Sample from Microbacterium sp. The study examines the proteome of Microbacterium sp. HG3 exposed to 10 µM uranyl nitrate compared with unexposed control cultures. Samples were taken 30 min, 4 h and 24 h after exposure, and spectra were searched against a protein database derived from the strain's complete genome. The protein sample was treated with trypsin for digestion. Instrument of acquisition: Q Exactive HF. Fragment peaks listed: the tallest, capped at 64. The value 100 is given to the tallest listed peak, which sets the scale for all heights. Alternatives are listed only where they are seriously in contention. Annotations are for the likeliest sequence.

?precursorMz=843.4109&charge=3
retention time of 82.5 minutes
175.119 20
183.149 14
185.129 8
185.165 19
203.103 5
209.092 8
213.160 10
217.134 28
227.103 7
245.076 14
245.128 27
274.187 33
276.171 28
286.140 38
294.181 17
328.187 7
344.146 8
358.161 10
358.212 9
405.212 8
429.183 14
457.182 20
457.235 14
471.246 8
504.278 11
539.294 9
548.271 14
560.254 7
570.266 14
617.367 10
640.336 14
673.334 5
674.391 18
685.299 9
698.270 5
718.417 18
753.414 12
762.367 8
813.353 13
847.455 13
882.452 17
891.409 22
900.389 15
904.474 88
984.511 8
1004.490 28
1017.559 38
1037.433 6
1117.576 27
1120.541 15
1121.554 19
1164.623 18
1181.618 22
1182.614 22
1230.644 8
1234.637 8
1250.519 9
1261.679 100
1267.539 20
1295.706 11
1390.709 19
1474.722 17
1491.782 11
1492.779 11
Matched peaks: 175.12 is y1 +R | 274.19 is y2 +V | 504.28 is y4 +TE | 617.37 is y5 +L | 718.42 is y6 +T | 847.46 is y7 +E | 904.47 is y8 +G | 1017.56 is y9 +L | 1164.62 is y10 +F | 1261.68 is y11 +P | 1390.71 is y12 +E | 1491.78 is y13 +T | 457.18 is b4 | 570.27 is b5 +L | 685.30 is b6 +D | 813.35 is b8 +GA | 900.39 is b9 +S | 1037.43 is b10 +H | 1267.54 is b12 +TE | 1474.72 is y13-NH3 | 1250.52 is b12-NH3 | 209.09 is internal EP-H2O | 217.13 is internal PF-CO | 227.10 is internal EP | 245.13 is internal PF | 286.14 is internal LDG | 358.21 is internal PFL | 1492.78 is y13 iso1
Peptide: N[Deamidated]GFHLDGASHTEPFLGETLTEVR, highly likely, 90%
Modifications: deamidation on N1
Molecular formula: C111H166N30O38
Precursor error: +5.1 ppm
Share of listed intensity explained: 57%
Backbone bonds with an ion: 17 of 22
Measured neutral mass: 2527.211 Da
Residues whose order the peaks leave open: N1-H4, G7-A8, T20-E21